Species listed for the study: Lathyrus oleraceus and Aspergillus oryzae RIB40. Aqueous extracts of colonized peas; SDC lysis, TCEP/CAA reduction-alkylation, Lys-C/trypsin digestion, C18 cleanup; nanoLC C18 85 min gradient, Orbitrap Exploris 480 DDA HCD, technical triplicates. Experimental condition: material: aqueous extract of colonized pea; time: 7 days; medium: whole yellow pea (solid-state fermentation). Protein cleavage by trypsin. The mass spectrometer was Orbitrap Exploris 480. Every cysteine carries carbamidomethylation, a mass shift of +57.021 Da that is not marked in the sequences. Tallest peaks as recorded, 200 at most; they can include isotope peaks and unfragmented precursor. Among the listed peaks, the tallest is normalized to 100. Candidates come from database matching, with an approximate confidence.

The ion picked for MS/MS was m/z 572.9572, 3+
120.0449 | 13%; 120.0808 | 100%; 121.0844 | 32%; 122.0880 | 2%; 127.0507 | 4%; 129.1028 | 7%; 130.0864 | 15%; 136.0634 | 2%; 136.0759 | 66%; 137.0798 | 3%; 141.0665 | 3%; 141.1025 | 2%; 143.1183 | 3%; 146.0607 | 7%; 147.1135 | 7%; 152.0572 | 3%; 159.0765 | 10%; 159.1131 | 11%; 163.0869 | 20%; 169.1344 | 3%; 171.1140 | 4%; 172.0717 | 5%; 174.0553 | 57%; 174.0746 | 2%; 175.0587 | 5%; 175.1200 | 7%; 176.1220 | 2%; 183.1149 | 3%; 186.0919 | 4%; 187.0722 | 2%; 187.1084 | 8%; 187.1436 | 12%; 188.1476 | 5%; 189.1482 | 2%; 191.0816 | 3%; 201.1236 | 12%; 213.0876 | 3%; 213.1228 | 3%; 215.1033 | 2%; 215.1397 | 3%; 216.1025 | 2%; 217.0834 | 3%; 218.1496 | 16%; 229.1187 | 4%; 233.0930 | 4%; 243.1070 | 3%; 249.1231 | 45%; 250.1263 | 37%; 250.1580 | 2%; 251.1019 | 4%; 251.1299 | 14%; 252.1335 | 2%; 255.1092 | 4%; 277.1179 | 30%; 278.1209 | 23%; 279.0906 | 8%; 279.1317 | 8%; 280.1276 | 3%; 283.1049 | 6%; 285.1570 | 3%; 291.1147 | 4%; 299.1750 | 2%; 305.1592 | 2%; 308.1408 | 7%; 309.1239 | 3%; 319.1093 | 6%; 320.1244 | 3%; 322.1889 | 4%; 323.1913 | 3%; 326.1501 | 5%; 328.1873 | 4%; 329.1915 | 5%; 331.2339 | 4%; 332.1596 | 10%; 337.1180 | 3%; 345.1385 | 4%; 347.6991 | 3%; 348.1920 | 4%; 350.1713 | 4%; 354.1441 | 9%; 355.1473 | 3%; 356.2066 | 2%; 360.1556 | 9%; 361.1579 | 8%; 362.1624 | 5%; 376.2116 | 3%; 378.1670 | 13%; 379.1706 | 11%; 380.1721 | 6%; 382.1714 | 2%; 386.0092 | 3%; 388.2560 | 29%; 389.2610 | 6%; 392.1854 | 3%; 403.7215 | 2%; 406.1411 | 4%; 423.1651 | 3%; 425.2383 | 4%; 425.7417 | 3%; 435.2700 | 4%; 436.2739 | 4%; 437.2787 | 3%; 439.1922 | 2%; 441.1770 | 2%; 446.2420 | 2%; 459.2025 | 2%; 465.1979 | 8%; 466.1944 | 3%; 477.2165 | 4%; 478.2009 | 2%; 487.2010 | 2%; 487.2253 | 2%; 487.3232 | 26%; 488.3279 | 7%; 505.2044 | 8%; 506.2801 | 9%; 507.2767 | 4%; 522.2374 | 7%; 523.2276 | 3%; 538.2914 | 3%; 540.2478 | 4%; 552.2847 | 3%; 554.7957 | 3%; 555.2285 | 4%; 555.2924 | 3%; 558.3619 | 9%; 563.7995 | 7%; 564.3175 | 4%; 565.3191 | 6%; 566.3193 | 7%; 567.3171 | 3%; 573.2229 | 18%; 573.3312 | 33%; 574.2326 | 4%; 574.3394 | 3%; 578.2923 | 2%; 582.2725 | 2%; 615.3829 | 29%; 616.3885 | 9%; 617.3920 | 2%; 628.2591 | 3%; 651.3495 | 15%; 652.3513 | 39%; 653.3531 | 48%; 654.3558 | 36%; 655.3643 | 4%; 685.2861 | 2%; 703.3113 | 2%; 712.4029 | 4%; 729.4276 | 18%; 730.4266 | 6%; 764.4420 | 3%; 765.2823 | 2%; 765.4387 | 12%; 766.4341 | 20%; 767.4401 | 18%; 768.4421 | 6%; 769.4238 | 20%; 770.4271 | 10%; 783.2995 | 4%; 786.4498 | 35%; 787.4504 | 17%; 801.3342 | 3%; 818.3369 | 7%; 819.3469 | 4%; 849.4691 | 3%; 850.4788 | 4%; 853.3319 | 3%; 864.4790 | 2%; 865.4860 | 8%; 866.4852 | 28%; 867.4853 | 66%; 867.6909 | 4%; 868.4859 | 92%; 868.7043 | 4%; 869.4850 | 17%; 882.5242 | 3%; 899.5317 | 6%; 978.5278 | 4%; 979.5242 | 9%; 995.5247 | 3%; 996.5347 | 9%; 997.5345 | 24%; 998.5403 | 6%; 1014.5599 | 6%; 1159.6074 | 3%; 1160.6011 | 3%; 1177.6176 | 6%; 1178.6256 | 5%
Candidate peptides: {"W(+3.99)YSVYDLGNGAVGLAK": "90%"}
Modifications: oxidation to kynurenine on W1
Elemental formula: C79H117N19O24
Precursor error: -1.2 ppm
Share of listed intensity explained: 29%
Bonds covered: 14 of 15
Protein match: saccharopepsin (AO090003000693, Q2UKS5)
Protein positions: 380-395
Observed mass: 1715.850 Da
Fragment matches: 136.0759 imm(Y), 786.4498 y9, 615.3829 y7, 388.2560 y4, 487.3232 y5, 997.5345 y11-NH3, 769.4238 y9-NH3, 163.0869 a1, 729.4276 y8, 787.4504 y9 iso1, 218.1496 y2, 130.0864 y1-NH3, 378.1670 internal-VYD, 201.1236 y2-NH3, 770.4271 y9-NH3 iso1, 332.1596 internal-YSV-H2O, 354.1441 b2, 616.3885 y7 iso1, 558.3619 y6, 465.1979 internal-SVYD, 129.1028 y1-H2O, 147.1135 y1, 522.2374 b4-H2O, 818.3369 b6, 488.3279 y5 iso1, 389.2610 y4 iso1, 1014.5599 y11, 1177.6176 y12, 998.5403 y11-NH3 iso1, 730.4266 y8 iso1, 899.5317 y10, 1178.6256 y12 iso1, 326.1501 a2, 331.2339 y3, 350.1713 internal-YSV, 712.4029 y8-NH3, 819.3469 b6 iso1, 540.2478 b4, 1160.6011 y12-NH3, 137.0798 imm(Y) iso1, 285.1570 internal-LGN, 355.1473 b2 iso1, 392.1854 internal-YDL, 243.1070 internal-NGA, 1159.6074 y12-H2O, 423.1651 b3-H2O, 617.3920 y7 iso2, 703.3113 b5, 441.1770 b3